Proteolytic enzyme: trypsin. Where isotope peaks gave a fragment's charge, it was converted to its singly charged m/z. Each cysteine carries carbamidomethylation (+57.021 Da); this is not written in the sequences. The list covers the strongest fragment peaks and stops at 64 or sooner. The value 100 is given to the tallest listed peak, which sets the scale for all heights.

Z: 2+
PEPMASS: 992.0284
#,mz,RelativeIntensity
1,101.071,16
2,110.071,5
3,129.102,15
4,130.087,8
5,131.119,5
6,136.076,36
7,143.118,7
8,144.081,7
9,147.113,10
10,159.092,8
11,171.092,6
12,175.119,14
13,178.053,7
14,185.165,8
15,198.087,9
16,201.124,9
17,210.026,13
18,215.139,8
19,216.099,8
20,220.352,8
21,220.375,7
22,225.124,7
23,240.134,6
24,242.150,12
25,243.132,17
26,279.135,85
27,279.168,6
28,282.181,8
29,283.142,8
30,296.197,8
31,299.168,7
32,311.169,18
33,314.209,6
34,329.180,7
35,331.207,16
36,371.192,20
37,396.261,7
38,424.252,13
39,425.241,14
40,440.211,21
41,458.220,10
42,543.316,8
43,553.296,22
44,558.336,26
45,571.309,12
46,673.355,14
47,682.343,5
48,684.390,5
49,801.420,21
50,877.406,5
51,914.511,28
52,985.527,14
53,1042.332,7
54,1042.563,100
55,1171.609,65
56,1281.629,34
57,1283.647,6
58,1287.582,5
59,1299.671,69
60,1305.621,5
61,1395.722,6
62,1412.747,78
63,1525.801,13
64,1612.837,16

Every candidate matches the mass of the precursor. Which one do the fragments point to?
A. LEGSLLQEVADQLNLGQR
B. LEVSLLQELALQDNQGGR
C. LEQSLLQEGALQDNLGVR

C - LEQSLLQEGALQDNLGVR.

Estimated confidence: secure
Marked peaks: 1042.563 [y10] | 1412.747 [y13] | 1299.671 [y12] | 1171.609 [y11] | 914.511 [y8] | 558.336 [y5] | 553.296 [b5-H2O] | 801.420 [y7] | 440.211 [b4-H2O] | 371.192 [b3] | 311.169 [internal QSL-H2O] | 243.132 [b2] | 331.207 [y3] | 1612.837 [y15] | 101.071 [Imm-Q] | 985.527 [y9] | 175.119 [y1] | 673.355 [y6] | 242.150 [internal LQ] | 571.309 [b5] | 458.220 [b4] | 201.124 [internal SL] | 198.087 [internal QS-H2O] | 296.197 [internal SLL-H2O] | 543.316 [a5] | 215.139 [a2] | 216.099 [internal QS] | 329.180 [internal QSL] | 225.124 [b2-H2O] | 314.209 [internal SLL] | 1395.722 [y13-NH3] | 684.390 [b6]